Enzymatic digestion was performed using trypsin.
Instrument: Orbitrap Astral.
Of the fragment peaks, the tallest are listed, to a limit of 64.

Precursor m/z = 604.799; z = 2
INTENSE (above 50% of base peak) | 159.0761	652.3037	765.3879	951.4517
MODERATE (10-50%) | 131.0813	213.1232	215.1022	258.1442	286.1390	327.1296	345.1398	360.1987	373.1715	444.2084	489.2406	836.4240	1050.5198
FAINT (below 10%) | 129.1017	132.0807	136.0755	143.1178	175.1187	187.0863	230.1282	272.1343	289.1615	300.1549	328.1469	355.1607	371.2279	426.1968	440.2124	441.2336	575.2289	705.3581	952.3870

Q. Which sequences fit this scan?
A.
- SAVDALYEANR (firm)

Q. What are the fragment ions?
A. 131.08 a2+, 136.08 imm(Y), 159.08 b2+, 175.12 y1+, 215.10 internal-VD, 258.14 b3+, 272.13 y2-NH3+, 286.14 internal-AVD, 289.16 y2+, 300.15 internal-DAL, 355.16 b4-H2O+, 360.20 y3+, 373.17 b4+, 426.20 b5-H2O+, 444.21 b5+, 489.24 y4+, 652.30 y5+, 765.39 y6+, 836.42 y7+, 951.45 y8+, 1050.52 y9+

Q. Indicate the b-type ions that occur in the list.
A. b2, b3, b4 and b5.

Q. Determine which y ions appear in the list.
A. y1, y2, y3, y4, y5, y6, y7, y8 and y9.

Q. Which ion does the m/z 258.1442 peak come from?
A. The ion observed at m/z 258.1442 is b3+. It represents the first 3 residues (SAV), charge 1+.